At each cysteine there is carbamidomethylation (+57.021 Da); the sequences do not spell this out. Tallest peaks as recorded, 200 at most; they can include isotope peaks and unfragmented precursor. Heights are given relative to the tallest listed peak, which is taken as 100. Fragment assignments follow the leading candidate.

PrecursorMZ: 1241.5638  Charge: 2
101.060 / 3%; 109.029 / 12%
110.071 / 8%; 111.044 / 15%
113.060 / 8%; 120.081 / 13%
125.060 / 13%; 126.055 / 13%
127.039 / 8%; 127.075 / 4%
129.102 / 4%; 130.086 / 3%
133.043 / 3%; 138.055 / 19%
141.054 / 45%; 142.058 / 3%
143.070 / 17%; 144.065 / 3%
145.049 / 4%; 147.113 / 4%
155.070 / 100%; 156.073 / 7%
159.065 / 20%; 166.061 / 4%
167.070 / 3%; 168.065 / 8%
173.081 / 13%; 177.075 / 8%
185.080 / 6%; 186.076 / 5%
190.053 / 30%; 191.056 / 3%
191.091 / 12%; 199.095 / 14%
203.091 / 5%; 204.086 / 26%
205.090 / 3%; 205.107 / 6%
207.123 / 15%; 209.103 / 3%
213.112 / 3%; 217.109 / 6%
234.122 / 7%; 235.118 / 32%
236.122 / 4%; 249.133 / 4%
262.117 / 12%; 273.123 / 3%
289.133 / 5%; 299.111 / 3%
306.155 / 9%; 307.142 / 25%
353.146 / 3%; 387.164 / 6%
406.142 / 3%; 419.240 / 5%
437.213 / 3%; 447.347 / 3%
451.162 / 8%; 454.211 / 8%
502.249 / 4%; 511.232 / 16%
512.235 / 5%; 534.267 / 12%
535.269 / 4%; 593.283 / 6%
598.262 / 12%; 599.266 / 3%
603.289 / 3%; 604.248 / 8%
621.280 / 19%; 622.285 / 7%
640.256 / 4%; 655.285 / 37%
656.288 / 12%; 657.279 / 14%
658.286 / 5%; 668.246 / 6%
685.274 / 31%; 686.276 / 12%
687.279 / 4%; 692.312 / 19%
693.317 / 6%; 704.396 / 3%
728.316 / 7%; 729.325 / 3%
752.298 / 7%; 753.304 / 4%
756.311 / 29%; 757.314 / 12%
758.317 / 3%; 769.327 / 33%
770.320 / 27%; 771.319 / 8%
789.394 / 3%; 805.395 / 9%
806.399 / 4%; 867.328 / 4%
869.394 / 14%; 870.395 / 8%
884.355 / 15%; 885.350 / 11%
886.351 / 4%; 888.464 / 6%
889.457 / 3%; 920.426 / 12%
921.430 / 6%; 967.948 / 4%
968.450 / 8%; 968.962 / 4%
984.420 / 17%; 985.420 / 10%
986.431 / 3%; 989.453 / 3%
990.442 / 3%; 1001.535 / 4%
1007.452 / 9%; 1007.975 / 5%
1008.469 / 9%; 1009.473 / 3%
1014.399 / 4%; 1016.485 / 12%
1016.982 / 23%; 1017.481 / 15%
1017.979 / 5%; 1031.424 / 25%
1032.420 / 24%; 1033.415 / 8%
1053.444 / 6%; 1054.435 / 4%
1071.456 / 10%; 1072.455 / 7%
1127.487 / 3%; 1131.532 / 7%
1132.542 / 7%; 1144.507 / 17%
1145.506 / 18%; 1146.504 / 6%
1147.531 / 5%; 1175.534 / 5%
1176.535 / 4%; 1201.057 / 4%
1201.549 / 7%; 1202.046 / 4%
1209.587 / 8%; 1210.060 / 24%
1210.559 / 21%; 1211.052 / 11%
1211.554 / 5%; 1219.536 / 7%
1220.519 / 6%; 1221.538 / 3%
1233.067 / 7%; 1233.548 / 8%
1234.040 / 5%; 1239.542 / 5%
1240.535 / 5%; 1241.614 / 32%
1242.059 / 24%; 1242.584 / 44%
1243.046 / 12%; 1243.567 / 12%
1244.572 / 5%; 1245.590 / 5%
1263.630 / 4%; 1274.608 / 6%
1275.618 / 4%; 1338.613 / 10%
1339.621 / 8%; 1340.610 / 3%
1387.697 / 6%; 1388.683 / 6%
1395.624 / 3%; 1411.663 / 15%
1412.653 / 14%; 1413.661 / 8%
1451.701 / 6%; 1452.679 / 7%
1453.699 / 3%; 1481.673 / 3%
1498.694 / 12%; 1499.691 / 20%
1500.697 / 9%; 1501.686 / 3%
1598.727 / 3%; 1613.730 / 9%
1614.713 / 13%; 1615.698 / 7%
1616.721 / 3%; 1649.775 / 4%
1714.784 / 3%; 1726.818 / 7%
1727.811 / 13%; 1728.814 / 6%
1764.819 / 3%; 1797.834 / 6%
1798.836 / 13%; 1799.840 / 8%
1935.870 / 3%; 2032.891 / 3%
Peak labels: y6 at 655.285; y7 at 769.327; b5 at 685.274; b1 at 190.053; b6 at 756.311; y2 at 307.142; y9 at 1031.424; y9 M+1 at 1032.420; y19^2+ M+1 at 1016.982; y14 M+1 at 1499.691; b6-CH4SO at 692.312; b5-CH4SO at 621.280; y10 M+1 at 1145.506; y10 at 1144.507; b8 at 984.420; y4 at 511.232; y13 at 1411.663; y8 at 884.355; y19^2+ M+2 at 1017.481; a5 at 657.279; b7 at 869.394; imm F at 120.081; y17 M+1 at 1798.836; y16 M+1 at 1727.811; b5 M+1 at 686.276; y6 M+1 at 656.288; int(PHALD) at 534.267; b6 M+1 at 757.314; y14 at 1498.694; y19^2+ at 1016.485; y11 at 1243.567; y5 at 598.262; b8-CH4SO at 920.426; b12 at 1338.613; b9 at 1071.456; b8 M+1 at 985.420; b7-CH4SO at 805.395; b9-CH4SO at 1007.452; y14 M+2 at 1500.697; int(PHA) at 306.155; y19-NH3^2+ M+1 at 1008.469; y15 at 1613.730; b3 at 451.162; y3 at 454.211; b12 M+1 at 1339.621; y17 M+2 at 1799.840; y9 M+2 at 1033.415; imm H at 110.071; y18^2+ M+1 at 968.450; b7 M+1 at 870.395; a6 at 728.316; y7-NH3 at 752.298; y16 at 1726.818; b9 M+1 at 1072.455; b5-CH4SO M+1 at 622.285; y17 at 1797.834; y10 M+2 at 1146.504; b8-CH4SO M+1 at 921.430; b5-NH3 at 668.246; y16 M+2 at 1728.814; b6-CH4SO M+1 at 693.317; b12-CH4SO at 1274.608; b13-CH4SO at 1387.697; b9-H2O at 1053.444; b3-CH4SO at 387.164; b13 at 1451.701; y4 M+1 at 512.235; int(PHAL) at 419.240; y11 M+1 at 1244.572; y19-NH3^2+ at 1007.975; b11 at 1239.542; y2-H2O at 289.133; a11 at 1211.554; a5 M+1 at 658.286; b11 M+1 at 1240.535; y19^2+ M+3 at 1017.979; y9-NH3 at 1014.399; int(PHALD) M+1 at 535.269; y18^2+ at 967.948; y1-H2O at 129.102; b12-CH4SO M+1 at 1275.618; b7-CH4SO M+1 at 806.399; y1 at 147.113; y8-NH3 at 867.328; y7-NH3 M+1 at 753.304; b5 M+2 at 687.279; a6 M+1 at 729.325; y5 M+1 at 599.266; b2-CH4SO at 273.123; imm C(cam) at 133.043; b1 M+1 at 191.056; b8 M+2 at 986.431; y14-NH3 at 1481.673; y1-NH3 at 130.086; y10-NH3 at 1127.487; int(HALD) at 437.213; b6 M+2 at 758.317; b11-H2O at 1221.538
What it could be:
- [+42.0106]-M[+15.9949]FNPHALDSPAVIFDNGSGFCK (confidence 99%)
PTMs: acetylation on the N-terminus and oxidation on M1; Molecular formula: C110H160N28O34S2; Theoretical neutral mass: 2481.1093 Da; Explained intensity: 50%; Backbone bonds with an ion: 19 of 21; Protein: Actin-related protein T2 (ACTRT2, Q8TDY3); Residues: 1-22; Taxon: Homo sapiens; Precursor neutral mass: 2481.113 Da; Residues whose order the peaks leave open: F2-N3, P10-A11

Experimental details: Sample organism: Homo sapiens. Sample details: material: ejaculated spermatozoa. The peptides result from digestion with trypsin. Fragmentation by HCD.